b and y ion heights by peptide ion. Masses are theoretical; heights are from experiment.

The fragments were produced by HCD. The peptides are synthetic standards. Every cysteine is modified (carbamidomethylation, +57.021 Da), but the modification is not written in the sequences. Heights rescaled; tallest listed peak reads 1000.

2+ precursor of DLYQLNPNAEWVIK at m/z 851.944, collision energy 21
[956.520,1000] = y8
[1070.563,626] = y9
[633.324,342] = b5
[520.240,286] = b4
[1183.647,284] = y10
[747.367,223] = b6
[737.888,212] = y12++
[392.182,135] = b3
[656.356,116] = y11++
[1311.706,91] = y11
[260.197,81] = y2
[229.118,78] = b2
[147.113,72] = y1
[545.345,65] = y4
[359.265,59] = y3
[674.387,42] = y5
[859.467,31] = y7
[1556.774,29] = b13
[1443.690,27] = b12
[1158.543,25] = b10
[745.424,25] = y6
[1029.500,18] = b9
[1344.622,17] = b11
[478.764,17] = y8++
[1474.769,13] = y12
[535.785,9] = y9++
[844.420,8] = b7
[958.463,5] = b8
[592.327,4] = y10++

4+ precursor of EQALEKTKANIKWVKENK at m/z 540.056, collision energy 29
[634.039,1000] = y16+++
[610.360,354] = y15+++
[671.037,250] = b17+++
[572.665,239] = y14+++
[803.441,222] = y6
[261.156,176] = y2
[529.651,170] = y13+++
[402.224,158] = y6++
[518.293,150] = y4
[615.354,145] = y10++
[617.362,139] = y5
[147.113,114] = y1
[729.925,91] = y12++
[258.108,88] = b2
[676.725,55] = y17+++
[793.972,55] = y13++
[679.401,54] = y11++
[858.494,54] = y14++
[390.198,53] = y3
[486.952,50] = y12+++
[466.272,43] = y7++
[579.835,40] = y9++
[633.023,31] = b16+++
[453.270,30] = y11+++
[410.572,28] = y10+++
[329.146,24] = b3
[677.888,23] = b12++
[931.536,20] = y7
[500.277,18] = b9++
[309.184,12] = y5++

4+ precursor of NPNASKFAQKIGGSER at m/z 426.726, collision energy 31
[505.237,1000] = y5
[473.259,418] = y9++
[618.321,415] = y6
[546.793,343] = y10++
[460.253,182] = y13+++
[373.711,163] = y7++
[175.119,155] = y1
[436.574,151] = y12+++
[448.215,147] = y4
[530.618,137] = y15+++
[498.267,131] = y14+++
[437.741,129] = y8++
[746.416,119] = y7
[212.103,108] = b2
[654.357,86] = y12++
[364.865,83] = y10+++
[407.563,74] = y11+++
[309.664,66] = y6++
[391.194,63] = y3
[689.875,62] = y13++
[304.162,55] = y2
[746.897,52] = y14++
[610.841,41] = y11++
[874.474,20] = y8
[196.100,19] = y3++
[315.842,16] = y9+++
[945.511,15] = y9
[397.183,12] = b4
[224.611,10] = y4++
[1092.580,10] = y10
[326.146,7] = b3

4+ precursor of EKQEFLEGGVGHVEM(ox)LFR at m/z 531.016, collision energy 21
[609.308,1000] = y11++
[673.830,697] = y12++
[502.753,161] = y8++
[580.798,152] = y10++
[662.314,102] = b5
[730.372,85] = y13++
[487.250,65] = y13+++
[388.203,64] = b6++
[406.541,64] = y11+++
[452.724,62] = b7++
[775.398,54] = b6
[552.287,48] = y9++
[449.556,39] = y12+++
[331.661,25] = b5++
[515.246,24] = b4
[481.235,23] = b8++
[387.534,23] = y10+++
[711.349,18] = y5
[582.307,17] = y4
[536.273,16] = y14+++
[474.242,14] = y7++
[664.672,12] = y17+++
[322.187,10] = y2
[810.418,10] = y6
[435.271,9] = y3
[904.441,9] = b7
[621.973,8] = y16+++
[175.119,8] = y1
[368.527,7] = y9+++
[386.203,7] = b3
[258.145,6] = b2
[1004.498,5] = y8
[437.882,4] = b12+++
[405.713,4] = y6++
[291.657,4] = y4++
[509.746,3] = b9++
[961.463,3] = b8